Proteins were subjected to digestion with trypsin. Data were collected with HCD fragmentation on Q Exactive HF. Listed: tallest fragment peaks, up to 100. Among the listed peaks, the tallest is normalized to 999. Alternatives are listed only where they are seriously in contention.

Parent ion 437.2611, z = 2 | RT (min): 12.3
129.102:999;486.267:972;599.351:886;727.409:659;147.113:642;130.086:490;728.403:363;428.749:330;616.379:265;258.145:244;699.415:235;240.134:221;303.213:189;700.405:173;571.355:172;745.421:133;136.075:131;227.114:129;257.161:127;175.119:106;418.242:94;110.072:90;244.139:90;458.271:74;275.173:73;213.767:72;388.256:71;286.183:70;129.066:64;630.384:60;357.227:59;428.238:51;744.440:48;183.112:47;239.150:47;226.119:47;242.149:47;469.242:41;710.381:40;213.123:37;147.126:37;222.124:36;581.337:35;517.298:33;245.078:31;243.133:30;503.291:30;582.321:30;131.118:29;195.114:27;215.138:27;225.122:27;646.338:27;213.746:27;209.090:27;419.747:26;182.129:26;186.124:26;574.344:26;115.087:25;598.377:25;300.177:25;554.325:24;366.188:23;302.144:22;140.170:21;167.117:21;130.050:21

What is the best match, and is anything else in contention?
SRLELQK (prob. 99%)

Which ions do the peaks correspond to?
147.113 → y1+
275.173 → y2+
388.256 → y3+
517.298 → y4+
630.384 → y5+
244.139 → b2+
357.227 → b3+
486.267 → b4+
599.351 → b5+
300.177 → b5++
727.409 → b6+
129.102 → y1-H2O+
130.086 → y1-NH3+
257.161 → y2-H2O+
258.145 → y2-NH3+
227.114 → b2-NH3+
469.242 → b4-NH3+
581.337 → b5-H2O+
582.321 → b5-NH3+
710.381 → b6-NH3+
458.271 → a4+
571.355 → a5+
699.415 → a6+
428.749 → precursor-NH3++
215.138 → int. LE-CO
225.122 → int. LE-H2O
242.149 → int. LQ
243.133 → int. LE